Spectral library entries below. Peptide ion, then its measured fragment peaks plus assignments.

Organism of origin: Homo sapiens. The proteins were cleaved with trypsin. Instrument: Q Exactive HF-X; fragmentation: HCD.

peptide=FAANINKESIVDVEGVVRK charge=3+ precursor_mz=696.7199
```
* picco 687.42: 999 <y6>
* picco 901.51: 941 <y8>
* picco 558.37: 910 <y5>
* picco 219.11: 891 <b2>
* picco 191.12: 811 <a2>
* picco 889.44: 725
* picco 786.49: 504 <y7>
* picco 445.23: 455
* picco 935.52: 417 <y17^2+>
* picco 1000.58: 357 <y9>
* picco 975.49: 318 <b9>
* picco 485.29: 316
* picco 776.41: 282
* picco 175.12: 279
* picco 1088.58: 271 <b10>
* picco 147.11: 247 <y1>
* picco 559.39: 240
* picco 517.29: 233 <b5>
* picco 689.37: 225
* picco 661.35: 223
* picco 393.75: 215 <y7^2+>
* picco 201.12: 212 <int(SI)>
* picco 651.84: 209 <b12^2+>
* picco 786.93: 205
* picco 900.51: 205
* picco 828.43: 193
* picco 847.43: 192
* picco 290.15: 190 <b3>
* picco 787.45: 185
* picco 899.99: 170 <y16^2+>
* picco 792.39: 169
* picco 215.10: 168 <int(VD)>
* picco 936.51: 165
* picco 624.35: 164
* picco 1001.57: 164
* picco 527.24: 161
* picco 228.13: 158 <int(NI)>
* picco 1302.66: 153 <b12>
* picco 404.19: 152 <b4>
* picco 187.11: 151 <int(VD-28)>
* picco 479.24: 150 <b9-18^2+>
* picco 709.38: 150
* picco 957.46: 146 <b9-18>
* picco 244.16: 144
* picco 1846.41: 144
* picco 485.78: 142
* picco 186.09: 141 <int(AN)>
* picco 1845.83: 138
* picco 927.00: 137 <y17-17^2+>
* picco 185.16: 136
* picco 243.14: 136 <int(NK)>
* picco 257.12: 134 <int(AAN)>
* picco 173.13: 134 <int(SI-28)>
* picco 361.18: 132
* picco 971.53: 129 <b18^2+>
* picco 530.79: 127
* picco 451.26: 126 <y8^2+>
* picco 201.10: 124 <b2-18>
* picco 690.37: 121
* picco 1070.55: 121 <b10-18>
* picco 771.38: 119
* picco 159.09: 116
* picco 344.21: 114 <y6^2+>
* picco 1071.54: 111 <b10-17>
```
Est. probability: 99%

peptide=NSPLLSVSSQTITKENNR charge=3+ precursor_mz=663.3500
```
* picco 551.29: 999
* picco 1101.58: 288
* picco 288.20: 257
* picco 199.18: 215
* picco 788.92: 176 <y14^2+>
* picco 732.37: 162 <y13^2+>
* picco 175.12: 122 <y1>
* picco 183.15: 107
* picco 211.14: 100
* picco 689.38: 89
* picco 893.98: 76 <y16^2+>
* picco 639.33: 70 <y11^2+>
* picco 174.09: 66 <a2>
* picco 227.18: 65
* picco 889.50: 64
* picco 542.29: 63
* picco 761.39: 55 <y6>
* picco 596.33: 54 <y16^3+>
* picco 845.45: 53 <y15^2+>
* picco 688.86: 50 <y12^2+>
* picco 1004.53: 45
* picco 213.09: 45
* picco 147.11: 42
* picco 202.08: 40 <b2>
* picco 830.45: 36
* picco 901.48: 34
* picco 955.47: 33
* picco 445.25: 33
* picco 1277.64: 31 <y11>
* picco 975.52: 30 <y8>
* picco 674.34: 30
* picco 157.06: 29
* picco 607.84: 28
* picco 688.38: 27
* picco 324.23: 27 <int(PLL)>
* picco 769.29: 27
* picco 300.12: 26
* picco 759.41: 25
* picco 427.23: 25
* picco 356.19: 25
* picco 532.25: 24 <y4>
* picco 395.19: 24 <b4-17>
* picco 713.34: 24
* picco 601.25: 24
* picco 647.32: 23
* picco 780.40: 22 <y14-17^2+>
* picco 802.45: 22
* picco 285.16: 22
* picco 513.28: 21
* picco 874.46: 21
* picco 389.24: 20
* picco 972.52: 20
* picco 185.09: 19
* picco 299.13: 19 <b3>
* picco 214.12: 19
* picco 814.81: 19
* picco 595.81: 19 <y10^2+>
* picco 550.58: 18
* picco 816.13: 18
* picco 201.12: 18
* picco 660.34: 18 <y5>
* picco 617.33: 18
* picco 552.04: 18
* picco 502.76: 18
```
Est. probability: 99%

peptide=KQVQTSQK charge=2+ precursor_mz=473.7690
```
* picco 345.23: 999
* picco 129.10: 953 <y1-18>
* picco 84.08: 687 <immonium K-17>
* picco 175.12: 431
* picco 186.12: 312
* picco 456.23: 298
* picco 72.08: 288 <immonium V>
* picco 456.30: 285
* picco 147.11: 225 <y1>
* picco 110.07: 210
* picco 465.25: 147 <p-17^2+>
* picco 327.22: 144
* picco 690.38: 141 <y6>
* picco 430.25: 133
* picco 316.17: 122
* picco 464.76: 120 <p-18^2+>
* picco 156.08: 119
* picco 438.29: 116
* picco 240.13: 110 <b2-17>
* picco 101.07: 109 <immonium Q>
* picco 70.07: 107
* picco 298.16: 107
* picco 130.09: 104 <y1-17>
* picco 228.14: 102
* picco 718.38: 100
* picco 438.22: 97
* picco 115.09: 92
* picco 288.14: 92
* picco 333.20: 89
* picco 117.10: 78
* picco 287.14: 76
* picco 112.09: 75
* picco 455.74: 74
* picco 818.45: 73 <y7>
* picco 428.24: 72
* picco 465.72: 72
* picco 270.13: 70
* picco 113.07: 66
* picco 415.21: 64
* picco 226.12: 64
* picco 101.11: 63 <a1>
* picco 297.16: 56
* picco 315.17: 55
* picco 239.15: 52 <b2-18>
* picco 222.07: 51
* picco 414.72: 50
* picco 463.25: 50 <y4>
* picco 269.13: 49
* picco 84.05: 49 <immonium Q-17>
* picco 171.11: 43
* picco 158.09: 43
* picco 215.11: 43
* picco 395.22: 42
* picco 455.31: 41
* picco 800.43: 41 <b7>
* picco 258.15: 41 <y2-17>
* picco 455.25: 41
* picco 456.75: 40
* picco 84.08: 40
* picco 590.28: 39
* picco 369.14: 37
* picco 801.42: 37 <y7-17>
* picco 427.20: 36
* picco 275.13: 36
```
Est. probability: 99%